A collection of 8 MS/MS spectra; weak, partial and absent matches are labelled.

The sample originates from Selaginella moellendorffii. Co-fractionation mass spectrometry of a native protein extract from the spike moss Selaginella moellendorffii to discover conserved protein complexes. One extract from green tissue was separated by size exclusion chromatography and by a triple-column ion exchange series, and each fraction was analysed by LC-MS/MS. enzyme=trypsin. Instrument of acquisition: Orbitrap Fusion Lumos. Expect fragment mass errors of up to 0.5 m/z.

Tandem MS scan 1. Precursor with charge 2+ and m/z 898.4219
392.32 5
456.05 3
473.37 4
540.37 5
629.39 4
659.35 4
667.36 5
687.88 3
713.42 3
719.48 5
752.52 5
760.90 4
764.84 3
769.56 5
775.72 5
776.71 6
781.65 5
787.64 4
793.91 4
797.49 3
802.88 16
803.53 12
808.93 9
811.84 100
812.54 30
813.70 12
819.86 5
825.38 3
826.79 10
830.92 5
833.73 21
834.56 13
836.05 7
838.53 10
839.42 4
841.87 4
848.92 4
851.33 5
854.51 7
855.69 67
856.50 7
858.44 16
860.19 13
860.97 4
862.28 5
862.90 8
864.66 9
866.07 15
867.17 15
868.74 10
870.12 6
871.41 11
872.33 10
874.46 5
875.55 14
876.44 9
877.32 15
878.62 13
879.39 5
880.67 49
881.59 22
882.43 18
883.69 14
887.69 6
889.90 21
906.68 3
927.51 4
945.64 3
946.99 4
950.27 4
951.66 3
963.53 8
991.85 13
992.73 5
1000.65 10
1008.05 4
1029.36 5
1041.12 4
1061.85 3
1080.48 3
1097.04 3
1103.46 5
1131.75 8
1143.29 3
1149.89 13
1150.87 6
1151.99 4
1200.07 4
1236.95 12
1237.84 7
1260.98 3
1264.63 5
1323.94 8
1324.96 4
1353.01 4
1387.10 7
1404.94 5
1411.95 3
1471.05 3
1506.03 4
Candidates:
* SSPNSSSGTSAGGDLVTSGK (99%)
Precursor mass error: +3.4 ppm
Protein match: Uncharacterized protein (SELMODRAFT_447248, D8SXY9)
Specificity: one end was not made by the enzyme
Order taken from the database: P3-S5, G8-T9, S10-A11, G13-V16, S18-K20
Marked peaks: b5+ = 473.37, b7-H2O+ = 629.39, y8+ = 776.71, b9-H2O+ = 787.64, y18++ = 811.84, y9+ = 833.73, y9+ isotope = 834.56, a10+ = 864.66, b10-NH3+ = 875.55, b10-NH3+ isotope = 876.44, y10-NH3+ = 887.69, precursor-H2O++ = 889.90, b11-H2O+ = 945.64, b11+ = 963.53, y11+ = 991.85, y13-H2O+ = 1131.75, y13+ = 1149.89, y13+ isotope = 1150.87, y14+ = 1236.95, y14+ isotope = 1237.84, y15+ = 1323.94, y15+ isotope = 1324.96, b16+ = 1404.94, b17+ = 1506.03

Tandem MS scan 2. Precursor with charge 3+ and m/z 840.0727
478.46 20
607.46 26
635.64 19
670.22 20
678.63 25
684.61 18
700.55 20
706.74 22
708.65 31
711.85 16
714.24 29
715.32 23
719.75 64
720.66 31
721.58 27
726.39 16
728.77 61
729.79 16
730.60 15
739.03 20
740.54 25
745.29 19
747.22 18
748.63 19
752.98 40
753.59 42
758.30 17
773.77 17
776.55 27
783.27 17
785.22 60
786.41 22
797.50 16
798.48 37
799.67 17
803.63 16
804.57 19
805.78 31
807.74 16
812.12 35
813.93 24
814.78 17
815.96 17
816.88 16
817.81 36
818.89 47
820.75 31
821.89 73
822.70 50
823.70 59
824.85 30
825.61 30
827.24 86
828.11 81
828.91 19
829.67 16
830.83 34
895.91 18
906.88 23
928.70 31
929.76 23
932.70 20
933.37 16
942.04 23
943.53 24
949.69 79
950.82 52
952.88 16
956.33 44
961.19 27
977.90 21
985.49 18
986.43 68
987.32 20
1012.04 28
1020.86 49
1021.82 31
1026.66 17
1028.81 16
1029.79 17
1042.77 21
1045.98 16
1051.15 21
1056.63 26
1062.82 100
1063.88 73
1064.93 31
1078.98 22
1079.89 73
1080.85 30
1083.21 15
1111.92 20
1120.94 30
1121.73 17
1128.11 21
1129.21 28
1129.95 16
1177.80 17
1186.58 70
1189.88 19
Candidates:
* VKEDN[+0.9840]PDDGGIESVLDQVESLMK (50%)
* VKEDNPDDGGIESVLDQVESLMK isolated at M+1 (25%)
* VKEDNPDDGGIESVLDQ[+0.9840]VESLMK (15%)
Deamidation and a 13C precursor both add about 1 Da.
Protein match: Uncharacterized protein (SELMODRAFT_444669, D8SBZ1)
Marked peaks, assuming the first: y4+ = 478.46, y5+ = 607.46, b14++ = 728.77, b15++ = 785.22, b17++ = 906.88, y8+ = 949.69, y8+ isotope = 950.82, b18++ = 956.33, b19++ = 1020.86, b21++ = 1120.94, b22++ = 1186.58

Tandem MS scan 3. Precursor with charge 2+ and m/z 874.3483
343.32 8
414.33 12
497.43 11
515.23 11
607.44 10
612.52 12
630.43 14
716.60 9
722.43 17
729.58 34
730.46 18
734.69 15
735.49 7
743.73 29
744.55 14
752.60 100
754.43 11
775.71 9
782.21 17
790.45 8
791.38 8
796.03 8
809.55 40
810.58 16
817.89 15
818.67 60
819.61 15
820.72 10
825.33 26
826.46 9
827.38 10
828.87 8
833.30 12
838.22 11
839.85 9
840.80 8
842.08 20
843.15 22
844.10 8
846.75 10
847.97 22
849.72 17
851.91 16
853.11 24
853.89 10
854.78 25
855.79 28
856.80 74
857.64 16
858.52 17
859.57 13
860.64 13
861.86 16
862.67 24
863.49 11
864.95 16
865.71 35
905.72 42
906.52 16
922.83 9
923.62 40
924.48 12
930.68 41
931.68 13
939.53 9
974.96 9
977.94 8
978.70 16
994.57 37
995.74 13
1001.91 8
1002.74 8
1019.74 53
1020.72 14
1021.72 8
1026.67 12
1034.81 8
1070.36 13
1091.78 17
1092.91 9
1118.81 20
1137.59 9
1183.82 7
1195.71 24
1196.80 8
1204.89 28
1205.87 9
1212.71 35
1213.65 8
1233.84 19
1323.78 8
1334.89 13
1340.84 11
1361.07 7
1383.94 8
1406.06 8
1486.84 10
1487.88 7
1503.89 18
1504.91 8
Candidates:
* LMYQW[+31.9898]ANSDDDDSR (90%)
Precursor mass error: +1.7 ppm
Order taken from the database: L1-M2, S13-R14
Marked peaks: y5+ = 607.44, y6+ = 722.43, y12++ = 752.60, b5+ = 754.43, y7+ = 809.55, y7+ isotope = 810.58, precursor-H2O++ = 865.71, y8+ = 923.62, y8+ isotope = 924.48, b7+ = 939.53, y9+ = 994.57, y9+ isotope = 995.74, b8+ = 1026.67, y10+ = 1212.71, y10+ isotope = 1213.65, y11+ = 1340.84, b12+ = 1486.84, b12+ isotope = 1487.88, y12+ = 1503.89, y12+ isotope = 1504.91

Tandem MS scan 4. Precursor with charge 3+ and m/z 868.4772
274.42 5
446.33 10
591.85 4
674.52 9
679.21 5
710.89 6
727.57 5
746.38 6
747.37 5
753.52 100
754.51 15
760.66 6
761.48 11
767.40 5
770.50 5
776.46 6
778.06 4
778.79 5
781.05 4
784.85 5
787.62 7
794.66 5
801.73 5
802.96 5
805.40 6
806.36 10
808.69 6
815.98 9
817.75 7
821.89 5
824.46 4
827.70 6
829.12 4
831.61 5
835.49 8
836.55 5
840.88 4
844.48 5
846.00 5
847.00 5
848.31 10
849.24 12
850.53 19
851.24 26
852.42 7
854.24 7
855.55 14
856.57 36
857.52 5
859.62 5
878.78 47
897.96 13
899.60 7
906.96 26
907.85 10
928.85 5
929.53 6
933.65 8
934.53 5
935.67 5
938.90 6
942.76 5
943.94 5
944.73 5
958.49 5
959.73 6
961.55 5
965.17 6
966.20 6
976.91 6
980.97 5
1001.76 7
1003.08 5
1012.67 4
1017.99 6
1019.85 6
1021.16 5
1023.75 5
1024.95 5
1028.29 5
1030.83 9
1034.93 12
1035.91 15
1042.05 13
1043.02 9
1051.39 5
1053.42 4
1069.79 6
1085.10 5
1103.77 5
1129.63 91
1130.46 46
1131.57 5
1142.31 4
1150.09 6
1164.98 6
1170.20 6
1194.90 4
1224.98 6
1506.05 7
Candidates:
* AVTDVIQGASVVLTTLTGAMSAQLQK isolated at M+1 (60%)
Marked peaks: y6+ = 674.52, b7+ = 727.57, y7-H2O+ = 787.62, b9+ = 855.55, y9+ = 933.65, y9+ isotope = 934.53, y19++ = 938.90, b10+ = 942.76, b11-H2O+ = 1023.75, y10+ = 1034.93

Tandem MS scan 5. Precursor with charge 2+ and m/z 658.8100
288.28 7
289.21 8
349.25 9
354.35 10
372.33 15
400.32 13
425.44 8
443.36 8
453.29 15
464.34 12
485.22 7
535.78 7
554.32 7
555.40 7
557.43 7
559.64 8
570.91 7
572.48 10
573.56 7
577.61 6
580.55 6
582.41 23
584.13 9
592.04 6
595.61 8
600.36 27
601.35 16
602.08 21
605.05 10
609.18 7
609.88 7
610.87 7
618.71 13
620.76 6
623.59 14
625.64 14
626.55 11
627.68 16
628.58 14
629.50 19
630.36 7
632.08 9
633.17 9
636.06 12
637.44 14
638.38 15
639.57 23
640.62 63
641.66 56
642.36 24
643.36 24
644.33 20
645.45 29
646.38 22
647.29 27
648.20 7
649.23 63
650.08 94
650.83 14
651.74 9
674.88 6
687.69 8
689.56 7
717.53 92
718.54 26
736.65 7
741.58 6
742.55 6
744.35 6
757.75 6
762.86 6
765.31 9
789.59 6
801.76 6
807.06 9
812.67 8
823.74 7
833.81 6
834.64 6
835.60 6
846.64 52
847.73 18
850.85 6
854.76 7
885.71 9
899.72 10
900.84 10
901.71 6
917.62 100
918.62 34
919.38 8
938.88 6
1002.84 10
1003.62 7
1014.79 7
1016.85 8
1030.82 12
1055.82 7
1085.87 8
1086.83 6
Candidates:
* GGN[+0.9840]GIAEGPVDSSR (90%)
Precursor mass error: +3.8 ppm
Order taken from the database: N3-G4, G8-V10, S12-R14
Marked peaks: y3+ = 349.25, a5+ = 372.33, b5+ = 400.32, a6+ = 443.36, b6-H2O+ = 453.29, y4+ = 464.34, b7-H2O+ = 582.41, b7+ = 600.36, y12++ = 602.08, y6-NH3+ = 643.36, precursor-H2O++ = 650.08, y7+ = 717.53, y7+ isotope = 718.54, y8+ = 846.64, y8+ isotope = 847.73, y9+ = 917.62, y9+ isotope = 918.62, y10+ = 1030.82

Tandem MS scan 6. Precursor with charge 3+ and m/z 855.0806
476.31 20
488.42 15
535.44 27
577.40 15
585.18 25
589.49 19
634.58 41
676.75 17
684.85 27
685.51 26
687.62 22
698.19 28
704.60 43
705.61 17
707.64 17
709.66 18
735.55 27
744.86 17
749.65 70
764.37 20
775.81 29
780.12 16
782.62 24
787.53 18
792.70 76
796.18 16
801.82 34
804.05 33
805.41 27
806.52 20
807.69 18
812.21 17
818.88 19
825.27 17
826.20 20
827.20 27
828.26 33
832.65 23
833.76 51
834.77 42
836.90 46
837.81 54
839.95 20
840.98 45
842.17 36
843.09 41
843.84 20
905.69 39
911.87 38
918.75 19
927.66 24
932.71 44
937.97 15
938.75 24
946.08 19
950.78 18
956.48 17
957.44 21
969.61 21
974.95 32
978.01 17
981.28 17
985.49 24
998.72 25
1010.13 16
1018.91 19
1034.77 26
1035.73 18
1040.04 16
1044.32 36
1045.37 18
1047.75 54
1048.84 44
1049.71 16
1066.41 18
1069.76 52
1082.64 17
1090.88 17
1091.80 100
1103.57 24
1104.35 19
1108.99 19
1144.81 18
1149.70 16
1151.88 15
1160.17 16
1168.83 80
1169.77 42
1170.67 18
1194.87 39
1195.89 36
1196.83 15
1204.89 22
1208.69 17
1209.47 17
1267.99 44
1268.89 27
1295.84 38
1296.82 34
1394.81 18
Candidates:
* AEQAQAQAEAAVVTFDVEDLEAEK isolated at M+1 (99%)
Order taken from the database: A1-Q7, A8-E9, E21-K24
Marked peaks: b12++ = 585.18, y5+ = 589.49, b13++ = 634.58, y12++ = 698.19, y6+ = 704.60, y6+ isotope = 705.61, b15-H2O++ = 749.65, y15++ = 818.88, y7+ = 833.76, y17++ = 918.75, b9+ = 927.66, y8+ = 932.71, b10+ = 998.72, b20++ = 1044.32, y9+ = 1047.75, y9+ isotope = 1048.84, b11+ = 1069.76, b21++ or y21-H2O++ = 1108.99, b12+ = 1168.83, b12+ isotope = 1169.77, y10+ = 1194.87, y10+ isotope = 1195.89, b13+ = 1267.99, b13+ isotope = 1268.89, y11+ = 1295.84, y11+ isotope = 1296.82

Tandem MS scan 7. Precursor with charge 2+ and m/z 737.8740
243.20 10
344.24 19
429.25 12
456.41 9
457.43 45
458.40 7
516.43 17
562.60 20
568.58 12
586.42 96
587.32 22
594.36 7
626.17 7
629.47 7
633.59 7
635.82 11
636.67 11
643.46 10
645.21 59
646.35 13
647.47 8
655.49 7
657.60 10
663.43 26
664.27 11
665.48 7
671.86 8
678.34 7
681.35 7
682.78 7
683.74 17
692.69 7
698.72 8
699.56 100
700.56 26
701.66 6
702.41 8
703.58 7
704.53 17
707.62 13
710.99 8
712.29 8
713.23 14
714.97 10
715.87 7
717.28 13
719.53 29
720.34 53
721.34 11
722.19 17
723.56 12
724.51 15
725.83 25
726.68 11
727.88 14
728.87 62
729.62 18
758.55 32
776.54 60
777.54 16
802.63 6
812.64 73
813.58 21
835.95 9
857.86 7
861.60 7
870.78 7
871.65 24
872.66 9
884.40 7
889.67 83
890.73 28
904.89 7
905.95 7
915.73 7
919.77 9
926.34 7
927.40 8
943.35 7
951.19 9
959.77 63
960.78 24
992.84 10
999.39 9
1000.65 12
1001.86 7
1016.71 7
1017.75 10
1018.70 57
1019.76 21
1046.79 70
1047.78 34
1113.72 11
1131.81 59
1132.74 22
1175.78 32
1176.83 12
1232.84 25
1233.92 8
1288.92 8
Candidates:
* GELESFLIEITSH (99%)
Precursor mass error: -1.1 ppm
Protein match: 6-phosphogluconate dehydrogenase, decarboxylating (SELMODRAFT_168478, D8R545)
Specificity: one end was not made by the enzyme
Order taken from the database: G1-E2, S12-H13
Marked peaks: y2+ = 243.20, y3+ = 344.24, b4+ = 429.25, y4+ = 457.43, y4+ isotope = 458.40, b5+ = 516.43, y5+ = 586.42, y5+ isotope = 587.32, y11++ = 645.21, b6+ = 663.43, b6+ isotope = 664.27, y6+ = 699.56, y6+ isotope = 700.56, precursor-H2O++ = 728.87, b7-H2O+ = 758.55, b7+ = 776.54, b7+ isotope = 777.54, y7+ = 812.64, y7+ isotope = 813.58, a8+ = 861.60, b8-H2O+ = 871.65, b8-H2O+ isotope = 872.66, b8+ = 889.67, b8+ isotope = 890.73, y8+ = 959.77, y8+ isotope = 960.78, b9-H2O+ = 1000.65, b9+ = 1018.70, b9+ isotope = 1019.76, y9+ = 1046.79, y9+ isotope = 1047.78, b10-H2O+ = 1113.72, b10+ = 1131.81, b10+ isotope = 1132.74, y10+ = 1175.78, y10+ isotope = 1176.83, b11+ = 1232.84, b11+ isotope = 1233.92, y11+ = 1288.92

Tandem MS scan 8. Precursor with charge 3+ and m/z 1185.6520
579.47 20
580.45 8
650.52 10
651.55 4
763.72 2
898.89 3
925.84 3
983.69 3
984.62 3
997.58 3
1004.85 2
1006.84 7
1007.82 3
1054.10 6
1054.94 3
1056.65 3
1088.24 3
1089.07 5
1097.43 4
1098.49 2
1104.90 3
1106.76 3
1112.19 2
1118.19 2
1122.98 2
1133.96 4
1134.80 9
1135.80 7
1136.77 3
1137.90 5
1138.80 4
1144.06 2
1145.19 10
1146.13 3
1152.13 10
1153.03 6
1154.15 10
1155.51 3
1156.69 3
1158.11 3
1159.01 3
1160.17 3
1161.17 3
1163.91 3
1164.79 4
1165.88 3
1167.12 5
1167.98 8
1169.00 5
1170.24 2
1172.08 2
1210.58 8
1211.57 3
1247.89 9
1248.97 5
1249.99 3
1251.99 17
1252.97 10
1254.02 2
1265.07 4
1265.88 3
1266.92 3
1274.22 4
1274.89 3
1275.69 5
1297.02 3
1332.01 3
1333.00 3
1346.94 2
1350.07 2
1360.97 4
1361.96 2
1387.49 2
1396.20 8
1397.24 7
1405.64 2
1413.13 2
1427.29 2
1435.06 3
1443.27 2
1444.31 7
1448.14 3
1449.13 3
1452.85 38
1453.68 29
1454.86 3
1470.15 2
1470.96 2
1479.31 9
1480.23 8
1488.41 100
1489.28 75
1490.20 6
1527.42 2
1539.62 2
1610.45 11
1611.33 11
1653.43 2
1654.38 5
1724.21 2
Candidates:
* IAQ[+0.9840]AVSSRPDLIPPAYIAELSLLQDQIAPFSTK isolated at M+1 (65%)
* IAQAVSSRPDLIPPAYIAELSLLQDQ[+0.9840]IAPFSTK isolated at M+1 (10%)
* IAQAVSSRPDLIPPAYIAELSLLQ[+0.9840]DQIAPFSTK isolated at M+1 (10%)
Marked peaks, assuming the first: y5+ = 579.47, y5+ isotope = 580.45, y6+ = 650.52, y6+ isotope = 651.55, y7+ = 763.72, y10+ = 1134.80, y10+ isotope = 1135.80, b22-H2O++ = 1145.19, b22++ = 1154.15, y11+ = 1247.89, y11+ isotope = 1248.97, b24++ = 1274.89, y12+ = 1360.97, b26++ = 1396.20, b27++ = 1452.85, b28++ = 1488.41, b30++ = 1610.45